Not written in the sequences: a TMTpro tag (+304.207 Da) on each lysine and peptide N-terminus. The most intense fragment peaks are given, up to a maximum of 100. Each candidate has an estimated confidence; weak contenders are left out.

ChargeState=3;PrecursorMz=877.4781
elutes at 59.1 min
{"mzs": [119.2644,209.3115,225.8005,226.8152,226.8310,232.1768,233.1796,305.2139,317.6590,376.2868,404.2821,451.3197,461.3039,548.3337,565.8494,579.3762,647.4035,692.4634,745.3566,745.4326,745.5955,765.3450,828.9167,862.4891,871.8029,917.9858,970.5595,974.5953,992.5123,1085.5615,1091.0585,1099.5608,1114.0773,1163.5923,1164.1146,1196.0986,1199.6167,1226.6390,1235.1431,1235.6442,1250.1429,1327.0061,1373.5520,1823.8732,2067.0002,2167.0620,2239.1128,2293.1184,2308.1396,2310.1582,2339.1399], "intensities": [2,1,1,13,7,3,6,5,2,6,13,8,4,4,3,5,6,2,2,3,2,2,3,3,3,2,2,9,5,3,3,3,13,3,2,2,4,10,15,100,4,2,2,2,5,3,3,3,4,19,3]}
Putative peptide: VGSVNTYNMTERPNALQK, 99%
Molecular formula: C101[13C]14H190N28[15N]4O35S
Calculated monoisotopic mass: 2629.4143 Da
Mass error: -0.7 ppm
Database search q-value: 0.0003
Protein: Uncharacterized protein (Bd2243, Q6MKY3)
Location: 118-135
Protein's organism: Bdellovibrio bacteriovorus
Fragment assignments:
305.2139: tag ion
376.2868: a1
404.2821: b1
451.3197: y1
461.3039: b2
548.3337: b3
565.8494: y7 2+
579.3762: y2
647.4035: b4
692.4634: y3
828.9167: b12 2+
862.4891: b6
871.8029: precursor-NH3 3+
974.5953: y6
992.5123: y14 2+
1085.5615: y16 2+
1114.0773: y17 2+

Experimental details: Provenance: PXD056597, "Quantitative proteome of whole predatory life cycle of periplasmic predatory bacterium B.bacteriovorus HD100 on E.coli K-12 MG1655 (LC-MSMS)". The sample material stems from Bdellovibrio bacteriovorus HD100. Conditions of this sample: strain: HD100 and K-12 MG1655; material: cell pellet; genotype: wild type; medium: Ca/HEPES buffer. The protease used was trypsin. The instrument was Orbitrap Fusion Lumos.